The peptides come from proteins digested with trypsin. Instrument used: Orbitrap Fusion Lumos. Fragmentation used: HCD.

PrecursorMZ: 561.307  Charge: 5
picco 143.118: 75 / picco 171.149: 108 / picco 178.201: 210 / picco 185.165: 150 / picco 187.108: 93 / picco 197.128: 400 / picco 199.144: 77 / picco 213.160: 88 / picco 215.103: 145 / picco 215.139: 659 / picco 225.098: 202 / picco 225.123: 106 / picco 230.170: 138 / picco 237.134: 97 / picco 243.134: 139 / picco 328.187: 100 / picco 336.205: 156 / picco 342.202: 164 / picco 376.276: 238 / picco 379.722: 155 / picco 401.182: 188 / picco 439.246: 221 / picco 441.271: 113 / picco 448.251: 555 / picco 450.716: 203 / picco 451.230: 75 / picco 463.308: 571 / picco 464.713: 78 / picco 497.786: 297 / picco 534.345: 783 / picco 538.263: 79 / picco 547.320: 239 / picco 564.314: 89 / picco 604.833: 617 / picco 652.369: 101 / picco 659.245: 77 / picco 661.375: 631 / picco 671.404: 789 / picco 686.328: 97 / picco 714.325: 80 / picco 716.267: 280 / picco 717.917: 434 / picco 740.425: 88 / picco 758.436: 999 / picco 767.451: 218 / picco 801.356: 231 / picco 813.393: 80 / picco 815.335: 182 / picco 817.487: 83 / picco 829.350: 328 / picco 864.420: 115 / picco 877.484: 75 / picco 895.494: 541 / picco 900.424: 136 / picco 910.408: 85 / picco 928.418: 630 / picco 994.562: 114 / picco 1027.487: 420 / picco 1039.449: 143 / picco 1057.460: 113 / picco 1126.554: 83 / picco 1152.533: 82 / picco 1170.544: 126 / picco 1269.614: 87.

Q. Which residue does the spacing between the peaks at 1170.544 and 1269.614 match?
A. Difference 99.070, in line with valine (V) (residue mass 99.068).

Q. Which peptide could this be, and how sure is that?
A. ELVDTAHSM[+15.9949]GIVVLLDVVHSHASK[+229.1629]
Probability: 95%

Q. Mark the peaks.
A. {"internal-VV-CO": 171.149, "internal-LV-CO": 185.165, "internal-VD-CO": 187.108, "internal-VV": 199.144, "internal-LV": 213.160, "internal-VD": 215.103, "a2": 215.139, "internal-HS": 225.098, "b2-H2O": 225.123, "tag ion": 230.170, "internal-VH": 237.134, "b2": 243.134, "internal-LVD": 328.187, "y4++": 336.205, "b3": 342.202, "y1": 376.276, "y5++": 379.722, "y6-H2O++": 439.246, "internal-VLLD": 441.271, "y6++": 448.251, "internal-DVVH": 451.230, "y2": 463.308, "y7++": 497.786, "y3": 534.345, "y8++": 547.320, "y9++": 604.833, "y10-H2O++": 652.369, "y10++": 661.375, "y4": 671.404, "y11++": 717.917, "y5-H2O": 740.425, "y5": 758.436, "y12++": 767.451, "y6-H2O": 877.484, "y6": 895.494, "y7": 994.562, "b10-H2O": 1039.449, "b10": 1057.460, "b11-H2O": 1152.533, "b11": 1170.544, "b12": 1269.614}

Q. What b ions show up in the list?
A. b2, b3, b10, b11 and b12.

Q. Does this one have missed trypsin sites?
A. Zero.

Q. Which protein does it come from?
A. 1,4-alpha-glucan-branching enzyme (Gbe1, Q9D6Y9), residues 271 to 294; number of other genes with the same peptide: 1.